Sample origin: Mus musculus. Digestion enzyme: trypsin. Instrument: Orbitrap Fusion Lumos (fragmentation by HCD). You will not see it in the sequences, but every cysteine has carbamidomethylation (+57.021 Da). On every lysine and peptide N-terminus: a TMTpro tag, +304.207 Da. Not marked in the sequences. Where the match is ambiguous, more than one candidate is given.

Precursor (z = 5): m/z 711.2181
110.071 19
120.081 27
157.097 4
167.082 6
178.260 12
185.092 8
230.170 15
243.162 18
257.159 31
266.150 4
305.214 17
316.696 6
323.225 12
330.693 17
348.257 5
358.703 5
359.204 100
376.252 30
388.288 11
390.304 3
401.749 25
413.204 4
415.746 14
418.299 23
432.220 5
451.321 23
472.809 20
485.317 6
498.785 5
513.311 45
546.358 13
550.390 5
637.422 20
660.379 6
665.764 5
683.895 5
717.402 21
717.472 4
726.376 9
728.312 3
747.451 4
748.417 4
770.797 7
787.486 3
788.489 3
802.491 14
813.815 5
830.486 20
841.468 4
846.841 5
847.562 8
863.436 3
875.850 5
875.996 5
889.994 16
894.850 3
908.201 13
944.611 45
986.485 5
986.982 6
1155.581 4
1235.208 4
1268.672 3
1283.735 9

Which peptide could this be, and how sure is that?
AHFGLPSVEAEDKEGKPPISVK
Certainty: very high

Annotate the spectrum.
y1 451.321, y2 550.390, y3 637.422, y5 847.562, y6 944.611, y6^2+ 472.809, y8^2+ 717.472, y10^3+ 665.764, y13^3+ 770.797, y14^3+ 813.815, y15^3+ 846.841, y16^3+ 875.850, y17^3+ 908.201, b1 376.252, b2 513.311, b2^2+ 257.159, b3 660.379, b3^2+ 330.693, b4 717.402, b4^2+ 359.204, b5 830.486, b5^2+ 415.746, b7-H2O^2+ 498.785, a1 348.257, a2 485.317, a5 802.491, int PS-CO 157.097, int PS-H2O 167.082, int PS 185.092, int PSVE 413.204, int AEDK 748.417, imm(H) 110.071, imm(F) 120.081, intact tag 305.214

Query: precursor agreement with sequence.
Against the calculated m/z of 711.2174, the error is +1.0 ppm.